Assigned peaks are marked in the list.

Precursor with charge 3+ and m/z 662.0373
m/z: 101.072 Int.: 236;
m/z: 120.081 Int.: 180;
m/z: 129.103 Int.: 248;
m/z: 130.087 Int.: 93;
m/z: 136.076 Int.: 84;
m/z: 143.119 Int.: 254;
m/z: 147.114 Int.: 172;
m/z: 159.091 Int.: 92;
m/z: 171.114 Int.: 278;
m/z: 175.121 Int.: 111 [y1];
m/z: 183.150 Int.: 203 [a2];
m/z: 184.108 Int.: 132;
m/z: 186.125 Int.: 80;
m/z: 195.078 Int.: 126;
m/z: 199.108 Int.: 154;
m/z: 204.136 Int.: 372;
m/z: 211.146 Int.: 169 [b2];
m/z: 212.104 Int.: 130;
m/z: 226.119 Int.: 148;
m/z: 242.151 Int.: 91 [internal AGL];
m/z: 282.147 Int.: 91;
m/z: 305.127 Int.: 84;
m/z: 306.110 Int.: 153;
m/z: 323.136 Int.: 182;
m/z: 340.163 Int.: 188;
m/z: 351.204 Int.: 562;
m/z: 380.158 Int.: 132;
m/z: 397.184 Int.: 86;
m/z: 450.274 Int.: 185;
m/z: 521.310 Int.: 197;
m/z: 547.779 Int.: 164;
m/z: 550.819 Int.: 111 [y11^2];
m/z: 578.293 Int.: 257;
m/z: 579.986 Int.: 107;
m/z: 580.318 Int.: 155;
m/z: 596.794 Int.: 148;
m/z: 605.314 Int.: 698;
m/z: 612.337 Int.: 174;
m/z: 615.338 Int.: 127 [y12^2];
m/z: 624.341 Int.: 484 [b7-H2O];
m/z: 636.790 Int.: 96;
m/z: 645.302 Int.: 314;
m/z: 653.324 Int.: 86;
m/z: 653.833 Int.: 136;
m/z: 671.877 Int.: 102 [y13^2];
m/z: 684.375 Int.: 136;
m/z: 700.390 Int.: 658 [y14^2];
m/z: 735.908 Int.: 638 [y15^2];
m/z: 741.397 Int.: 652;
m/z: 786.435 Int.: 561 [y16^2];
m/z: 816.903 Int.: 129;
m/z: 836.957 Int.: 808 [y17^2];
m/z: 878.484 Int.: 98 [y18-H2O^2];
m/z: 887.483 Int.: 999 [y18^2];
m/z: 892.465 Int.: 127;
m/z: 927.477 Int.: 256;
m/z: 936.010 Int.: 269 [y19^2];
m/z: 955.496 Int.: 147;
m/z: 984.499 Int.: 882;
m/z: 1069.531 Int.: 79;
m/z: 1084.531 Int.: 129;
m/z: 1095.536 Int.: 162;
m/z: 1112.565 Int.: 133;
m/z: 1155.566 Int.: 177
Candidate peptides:
* LPTTTAGLEAAAVLTGEGRR (prob. 0.99)
Calculated mass: 1983.0749 Da; Precursor mass error: +7.6 ppm; Intensity explained: 35%; Bonds covered: 10 of 19; Protein: Transaldolase (C3Y92_19340, A0A4P6HR27)

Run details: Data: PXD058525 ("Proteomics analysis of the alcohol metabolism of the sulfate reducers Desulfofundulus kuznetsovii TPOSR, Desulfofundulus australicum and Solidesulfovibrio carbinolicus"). The sample: material: cells; genotype: wild type; treatment: electron donor: methanol; dose: 20 mM; medium: sulfate basal medium with cobalt and vitamin B12; time: mid-exponential phase. Proteins were digested with trypsin. Fragment spectra were generated by HCD and measured on Orbitrap Exploris 480.